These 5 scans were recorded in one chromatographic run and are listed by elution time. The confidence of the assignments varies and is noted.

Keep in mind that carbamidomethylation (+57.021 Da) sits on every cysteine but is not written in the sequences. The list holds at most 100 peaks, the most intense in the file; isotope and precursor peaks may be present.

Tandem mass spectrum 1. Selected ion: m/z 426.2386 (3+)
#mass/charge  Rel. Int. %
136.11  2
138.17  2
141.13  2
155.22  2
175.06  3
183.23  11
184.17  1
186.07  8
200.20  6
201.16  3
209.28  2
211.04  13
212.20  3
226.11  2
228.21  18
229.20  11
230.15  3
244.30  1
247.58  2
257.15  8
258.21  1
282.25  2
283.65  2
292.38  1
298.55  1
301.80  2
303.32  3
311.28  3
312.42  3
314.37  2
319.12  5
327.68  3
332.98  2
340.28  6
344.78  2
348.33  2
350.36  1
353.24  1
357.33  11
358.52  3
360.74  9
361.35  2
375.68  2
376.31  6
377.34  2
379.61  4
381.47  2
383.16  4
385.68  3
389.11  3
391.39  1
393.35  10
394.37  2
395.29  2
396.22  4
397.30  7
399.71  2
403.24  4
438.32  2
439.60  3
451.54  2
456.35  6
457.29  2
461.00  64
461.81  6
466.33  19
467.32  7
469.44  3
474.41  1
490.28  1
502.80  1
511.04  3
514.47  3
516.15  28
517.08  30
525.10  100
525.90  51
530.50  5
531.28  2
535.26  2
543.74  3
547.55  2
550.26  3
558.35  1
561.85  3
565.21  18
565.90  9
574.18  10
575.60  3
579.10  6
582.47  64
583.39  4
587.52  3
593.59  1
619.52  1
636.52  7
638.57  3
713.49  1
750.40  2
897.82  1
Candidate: LNQ[+0.9840]VANAVYKR - moderate, 80%; alternatively LN[+0.9840]QVANAVYKR - very weak, 15%
The doubt is over which residue is modified.
Fragment annotation under the best match: 175.06 y1, 303.32 y2, 466.33 y3, 565.21 y4, 636.52 y5, 461.00 y8²⁺, 525.10 y9²⁺, 582.47 y10²⁺, 228.21 b2, 357.33 b3, 456.35 b4, 211.04 b2-NH3, 200.20 a2, 136.11 imm. Y, 358.52 b3 M+1, 457.29 b4 M+1, 467.32 y3 M+1

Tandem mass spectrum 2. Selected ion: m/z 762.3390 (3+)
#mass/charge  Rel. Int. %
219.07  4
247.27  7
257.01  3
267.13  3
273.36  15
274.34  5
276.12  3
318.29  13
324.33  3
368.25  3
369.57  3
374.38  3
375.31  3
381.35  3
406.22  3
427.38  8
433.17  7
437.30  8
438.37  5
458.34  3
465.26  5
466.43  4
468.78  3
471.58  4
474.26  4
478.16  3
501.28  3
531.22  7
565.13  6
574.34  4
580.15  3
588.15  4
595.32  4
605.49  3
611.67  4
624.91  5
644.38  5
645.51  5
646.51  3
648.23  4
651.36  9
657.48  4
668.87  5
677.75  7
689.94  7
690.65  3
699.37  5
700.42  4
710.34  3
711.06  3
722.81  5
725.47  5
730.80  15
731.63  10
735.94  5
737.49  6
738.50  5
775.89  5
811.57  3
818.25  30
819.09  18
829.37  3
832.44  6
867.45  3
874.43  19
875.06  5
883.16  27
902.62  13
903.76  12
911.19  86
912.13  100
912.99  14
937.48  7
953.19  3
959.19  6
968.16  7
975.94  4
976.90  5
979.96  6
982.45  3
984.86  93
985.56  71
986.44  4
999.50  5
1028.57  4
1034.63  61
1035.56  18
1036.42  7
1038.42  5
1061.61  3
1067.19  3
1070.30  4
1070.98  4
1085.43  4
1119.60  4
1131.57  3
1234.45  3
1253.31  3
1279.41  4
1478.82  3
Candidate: FAVFGESSSSGTEM[+15.9949]N[+0.9840]NKNFSK - weak, 45%; alternatively FAVFGESSSSGTEM[+15.9949]NNKN[+0.9840]FSK - very weak, 30%; alternatively FAVFGESSSSGTEM[+15.9949]NN[+0.9840]KNFSK - very weak, 25%
The doubt is over which residue is modified.
Fragment annotation under the best match: 381.35 y3, 737.49 y6, 730.80 y13²⁺, 818.25 y15²⁺, 911.19 y17²⁺, 984.86 y18²⁺, 219.07 b2, 318.29 b3, 465.26 b4, 651.36 b6, 912.13 b9, 912.99 b9 M+1

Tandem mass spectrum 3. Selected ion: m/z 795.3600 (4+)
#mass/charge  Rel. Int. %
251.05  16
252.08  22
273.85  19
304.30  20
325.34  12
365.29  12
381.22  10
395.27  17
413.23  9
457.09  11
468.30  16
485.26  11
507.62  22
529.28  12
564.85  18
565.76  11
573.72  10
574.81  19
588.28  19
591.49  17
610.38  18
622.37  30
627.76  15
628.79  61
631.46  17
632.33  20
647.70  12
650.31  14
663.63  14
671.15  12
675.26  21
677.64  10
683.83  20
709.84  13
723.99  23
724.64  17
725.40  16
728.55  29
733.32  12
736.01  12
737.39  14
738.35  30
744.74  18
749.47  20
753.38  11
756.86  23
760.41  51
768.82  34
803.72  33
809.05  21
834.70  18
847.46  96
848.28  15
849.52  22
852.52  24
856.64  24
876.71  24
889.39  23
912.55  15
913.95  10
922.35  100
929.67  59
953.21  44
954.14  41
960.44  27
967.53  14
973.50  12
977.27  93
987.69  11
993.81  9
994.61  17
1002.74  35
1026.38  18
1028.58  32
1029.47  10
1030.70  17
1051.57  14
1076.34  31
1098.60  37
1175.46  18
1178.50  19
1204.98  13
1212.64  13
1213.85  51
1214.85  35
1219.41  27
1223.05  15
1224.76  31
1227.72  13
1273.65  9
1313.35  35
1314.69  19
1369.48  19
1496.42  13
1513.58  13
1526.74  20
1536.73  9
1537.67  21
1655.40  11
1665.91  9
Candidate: HLAACSLCDFCSLKLEQ[+0.9840]CHSETNLQR - weak, 40%; alternatively HLAACSLCDFCSLKLEQCHSETN[+0.9840]LQR - very weak, 20%; alternatively HLAACSLCDFCSLKLEQCHSETNLQ[+0.9840]R - very weak, 15%
The doubt is over which residue is modified.
Fragment annotation under the best match: 631.46 y5, 760.41 y6, 847.46 y7, 1273.65 y10, 922.35 y15²⁺, 1002.74 y16²⁺, 1076.34 y17²⁺, 1213.85 y19²⁺, 1313.35 y21²⁺, 929.67 y22³⁺, 251.05 b2, 753.38 b7, 1028.58 b9, 1175.46 b10, 588.28 b10²⁺, 768.82 b13²⁺, 967.53 y8-NH3, 304.30 b3-H2O, 622.37 b6-H2O, 953.21 y23³⁺ or b16²⁺, 848.28 y7 M+1, 1029.47 b9 M+1

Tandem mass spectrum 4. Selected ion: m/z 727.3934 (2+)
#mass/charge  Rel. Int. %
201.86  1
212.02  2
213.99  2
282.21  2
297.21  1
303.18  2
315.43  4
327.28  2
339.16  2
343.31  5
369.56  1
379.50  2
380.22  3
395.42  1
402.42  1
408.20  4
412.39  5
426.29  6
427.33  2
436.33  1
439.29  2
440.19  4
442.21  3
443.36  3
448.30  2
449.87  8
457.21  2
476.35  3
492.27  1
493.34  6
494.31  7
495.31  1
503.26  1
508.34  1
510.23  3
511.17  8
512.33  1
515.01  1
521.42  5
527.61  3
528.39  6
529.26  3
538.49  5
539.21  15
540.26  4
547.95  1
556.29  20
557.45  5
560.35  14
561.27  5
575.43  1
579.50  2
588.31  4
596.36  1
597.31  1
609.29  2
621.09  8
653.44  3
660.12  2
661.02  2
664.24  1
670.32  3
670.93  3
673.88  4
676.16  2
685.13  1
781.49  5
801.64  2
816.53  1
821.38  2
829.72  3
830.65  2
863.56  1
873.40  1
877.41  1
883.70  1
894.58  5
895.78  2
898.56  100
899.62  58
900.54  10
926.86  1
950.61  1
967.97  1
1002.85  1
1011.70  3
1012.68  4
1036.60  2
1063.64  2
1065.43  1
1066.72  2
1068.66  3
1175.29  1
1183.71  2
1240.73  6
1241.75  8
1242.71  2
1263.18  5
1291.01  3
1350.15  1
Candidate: NVN[+0.9840]GGIPQLGSLQR - strong, 95%
Fragment annotation: 303.18 y2, 560.35 y5, 898.56 y8, 449.87 y8²⁺, 1011.70 y9, 1068.66 y10, 1240.73 y12, 621.09 y12²⁺, 443.36 b5, 556.29 b6, 653.44 b7, 781.49 b8, 894.58 b9, 426.29 b5-NH3, 539.21 b6-NH3, 528.39 a6, 427.33 b5-NH3 M+1, 540.26 b6-NH3 M+1, 557.45 b6 M+1, 561.27 y5 M+1, 895.78 b9 M+1, 899.62 y8 M+1

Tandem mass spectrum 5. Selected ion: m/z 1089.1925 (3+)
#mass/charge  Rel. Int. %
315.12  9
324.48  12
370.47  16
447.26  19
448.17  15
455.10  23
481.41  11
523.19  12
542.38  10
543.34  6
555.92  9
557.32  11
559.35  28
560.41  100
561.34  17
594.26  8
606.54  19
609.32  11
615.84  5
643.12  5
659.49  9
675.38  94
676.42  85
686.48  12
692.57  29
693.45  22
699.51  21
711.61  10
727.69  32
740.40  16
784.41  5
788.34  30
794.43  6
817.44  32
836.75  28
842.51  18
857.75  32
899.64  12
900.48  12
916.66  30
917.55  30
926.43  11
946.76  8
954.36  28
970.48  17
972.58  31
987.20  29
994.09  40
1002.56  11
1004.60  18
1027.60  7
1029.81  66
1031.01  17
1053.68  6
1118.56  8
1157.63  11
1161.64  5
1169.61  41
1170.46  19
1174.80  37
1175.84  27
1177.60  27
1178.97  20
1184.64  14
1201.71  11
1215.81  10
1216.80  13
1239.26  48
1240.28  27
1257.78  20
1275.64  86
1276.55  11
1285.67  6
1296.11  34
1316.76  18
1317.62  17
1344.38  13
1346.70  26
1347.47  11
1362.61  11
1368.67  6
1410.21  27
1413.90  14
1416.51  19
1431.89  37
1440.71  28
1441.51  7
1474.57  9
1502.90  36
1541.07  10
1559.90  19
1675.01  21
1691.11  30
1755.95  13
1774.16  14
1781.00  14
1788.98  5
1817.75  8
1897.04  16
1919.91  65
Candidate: LDNQGKFNAWTAQSNSASEWLQIDLGSQR picked at isotope +1 - very weak, 35%; alternatively LDNQGKFNAWTAQSN[+0.9840]SASEWLQIDLGSQR - very weak, 30%; alternatively LDNQGKFNAWTAQ[+0.9840]SNSASEWLQIDLGSQR - very weak, 10%
Fragment annotation under the best match: 447.26 y4, 560.41 y5, 675.38 y6, 788.34 y7, 916.66 y8, 1029.81 y9, 1215.81 y10, 1431.89 y12, 1502.90 y13, 1275.64 b11, 1346.70 b12, 1118.56 b20²⁺, 1239.26 b22²⁺, 1296.11 b23²⁺, 542.38 y5-H2O, 1413.90 y12-H2O, 900.48 b8-NH3, 1157.63 b10-NH3, 1257.78 b11-H2O, 1344.38 b24-H2O²⁺, 899.64 b8-H2O or y8-NH3, 917.55 b8 or b17²⁺, 1174.80 y21²⁺ or b10, 561.34 y5 M+1, 1031.01 y9 M+1, 1276.55 b11 M+1

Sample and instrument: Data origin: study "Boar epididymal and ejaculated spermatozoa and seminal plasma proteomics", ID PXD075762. The sample derives from Sus scrofa domesticus. The study characterises the proteomes of boar epididymal spermatozoa, ejaculated spermatozoa and seminal plasma to identify seminal plasma proteins bound to ejaculated sperm. Pooled samples from several boars were separated by SDS-PAGE into 20 gel bands each, and each band was analysed by nanoLC-MS/MS, in technical triplicate for the sperm samples. Sample details: strain: Pietrain; material: epididymal spermatozoa; health: mature fertile; fraction: gel band 16; extract: SDS extraction, SDS-PAGE in-gel tryptic digest. Protease: trypsin. The fragmentation method was CID, and the measurements were made on LTQ Orbitrap Velos. The fragment scans are low resolution (about ±0.5 m/z).